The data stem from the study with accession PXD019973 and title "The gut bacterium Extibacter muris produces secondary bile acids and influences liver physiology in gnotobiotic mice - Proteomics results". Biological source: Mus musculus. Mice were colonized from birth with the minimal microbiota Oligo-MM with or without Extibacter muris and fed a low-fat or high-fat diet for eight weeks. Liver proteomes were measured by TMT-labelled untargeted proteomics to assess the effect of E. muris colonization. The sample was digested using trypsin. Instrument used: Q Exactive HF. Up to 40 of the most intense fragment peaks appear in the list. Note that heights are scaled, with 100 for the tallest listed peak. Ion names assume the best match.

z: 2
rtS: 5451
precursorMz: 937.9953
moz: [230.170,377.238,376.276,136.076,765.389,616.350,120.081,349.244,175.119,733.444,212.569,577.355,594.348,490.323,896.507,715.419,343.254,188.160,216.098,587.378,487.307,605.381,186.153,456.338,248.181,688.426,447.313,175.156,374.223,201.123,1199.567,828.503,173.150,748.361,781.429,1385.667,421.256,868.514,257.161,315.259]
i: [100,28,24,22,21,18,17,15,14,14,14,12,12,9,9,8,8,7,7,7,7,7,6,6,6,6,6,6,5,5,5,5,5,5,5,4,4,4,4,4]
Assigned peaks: F immonium at 120.08, Y immonium at 136.08, y1 at 175.12, tag ion at 230.17, y2-NH3 at 257.16, a1 at 349.24, b1 at 377.24, y3 at 421.26, b2 at 490.32, b3 at 577.36, b5 at 733.44, y6-NH3 at 748.36, y6 at 765.39, a6 at 868.51, b6 at 896.51, y10 at 1199.57, y12 at 1385.67
Call: [+229.1629]-FISVGYVDNTEFVR
Estimated confidence: good, 95%
Close rivals: [+229.1629]-FISVGYVDDTQFVR [speculative, 5%]
Mods: a TMT 6/10/11-plex tag on the N-terminus
Monoisotopic mass: 1873.9777 Da
Precursor error: -0.9 ppm
Matched intensity: 61%